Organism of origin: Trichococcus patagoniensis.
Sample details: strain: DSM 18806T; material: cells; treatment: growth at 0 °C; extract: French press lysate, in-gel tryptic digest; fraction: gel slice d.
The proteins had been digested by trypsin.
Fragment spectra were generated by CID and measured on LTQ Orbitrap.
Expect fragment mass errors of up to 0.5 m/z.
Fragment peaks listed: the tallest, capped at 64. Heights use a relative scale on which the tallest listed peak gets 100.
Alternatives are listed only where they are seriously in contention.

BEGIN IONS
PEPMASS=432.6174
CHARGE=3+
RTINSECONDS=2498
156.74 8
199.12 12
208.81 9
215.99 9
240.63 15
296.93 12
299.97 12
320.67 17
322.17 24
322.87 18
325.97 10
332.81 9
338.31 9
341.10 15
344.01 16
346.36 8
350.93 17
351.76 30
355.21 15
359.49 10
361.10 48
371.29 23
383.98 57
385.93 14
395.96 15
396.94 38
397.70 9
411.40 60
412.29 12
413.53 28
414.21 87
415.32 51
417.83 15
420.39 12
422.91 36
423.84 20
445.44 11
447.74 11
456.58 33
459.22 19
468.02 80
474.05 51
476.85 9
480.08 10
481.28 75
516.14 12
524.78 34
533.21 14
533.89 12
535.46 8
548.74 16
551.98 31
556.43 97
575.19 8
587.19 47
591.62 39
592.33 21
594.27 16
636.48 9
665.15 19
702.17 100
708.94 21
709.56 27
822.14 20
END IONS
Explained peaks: y3 (361.10); y4 (474.05); y5 (587.19); y6 (702.17); y6++ (351.76); y8++ (456.58); b4 (383.98); b5 (481.28); b6 (594.27); b7++ (355.21); b8 (822.14); b8++ (411.40); b9++ (468.02); b10++ (524.78); y3-NH3 (344.01); b11++ or y11-H2O++ (575.19)
First choice: KLAAPLDLLITK
Conf.: confident
Chemical formula: C61H110N14O16 | Error: +6.1 ppm | Species: Trichococcus patagoniensis | Neutral mass: 1294.830 Da | Residues the ladder does not order: K1-A4, T11-K12